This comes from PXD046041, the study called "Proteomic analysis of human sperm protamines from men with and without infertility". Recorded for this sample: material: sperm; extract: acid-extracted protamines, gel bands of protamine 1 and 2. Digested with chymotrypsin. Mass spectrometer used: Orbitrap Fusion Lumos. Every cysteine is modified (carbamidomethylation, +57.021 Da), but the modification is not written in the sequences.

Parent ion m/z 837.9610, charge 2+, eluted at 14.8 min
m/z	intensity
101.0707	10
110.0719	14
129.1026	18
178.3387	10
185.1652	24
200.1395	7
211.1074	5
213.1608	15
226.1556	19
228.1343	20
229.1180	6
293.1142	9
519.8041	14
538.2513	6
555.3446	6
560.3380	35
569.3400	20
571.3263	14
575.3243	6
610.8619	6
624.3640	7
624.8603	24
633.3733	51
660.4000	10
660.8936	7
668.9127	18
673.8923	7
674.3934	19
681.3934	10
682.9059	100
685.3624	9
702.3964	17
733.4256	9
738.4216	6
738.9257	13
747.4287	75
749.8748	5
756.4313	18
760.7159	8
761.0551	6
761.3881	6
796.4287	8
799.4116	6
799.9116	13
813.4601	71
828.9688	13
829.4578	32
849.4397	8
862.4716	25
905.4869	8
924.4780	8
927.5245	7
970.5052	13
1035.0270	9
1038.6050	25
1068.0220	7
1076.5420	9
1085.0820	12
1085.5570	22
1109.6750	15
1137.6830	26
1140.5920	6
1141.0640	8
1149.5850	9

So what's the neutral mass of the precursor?
Neutral mass = 2 × (m/z − 1.00728) = 1673.907 Da.

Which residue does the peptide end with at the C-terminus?
Residue: tyrosine (Y).

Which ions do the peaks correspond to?
| m/z | ion |
|---|---|
| 538.2513 | y4+ |
| 862.4716 | y7+ +PKV |
| 571.3263 | b5+ |
| 685.3624 | b7+ +GG |
| 813.4601 | b8+ +K |
| 1038.6050 | b10+ +PK |
| 519.8041 | b10++ |
| 1137.6830 | b11+ +V |
| 569.3400 | b11++ |
| 633.3733 | b12++ +Q |
| 682.9059 | b13++ +V |
| 747.4287 | b14++ +E |
| 293.1142 | y2-H2O+ |
| 796.4287 | b8-NH3+ |
| 560.3380 | b11-H2O++ |
| 624.3640 | b12-H2O++ |
| 624.8603 | b12-NH3++ |
| 673.8923 | b13-H2O++ |
| 674.3934 | b13-NH3++ |
| 738.4216 | b14-H2O++ |
| 738.9257 | b14-NH3++ |
| 1109.6750 | a11+ |
| 828.9688 | precursor-H2O++ |
| 829.4578 | precursor-NH3++ |
| 200.1395 | VQ-CO internal |
| 211.1074 | VE-H2O internal |
| 226.1556 | KP internal |
| 228.1343 | VQ internal |
| 229.1180 | VE internal |
| 681.3934 | PKVQVE internal |
| 101.0707 | immonium Q |

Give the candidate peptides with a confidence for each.
* RVVSEGGKPKVQVEY 99%

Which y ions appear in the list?
y4 and y7.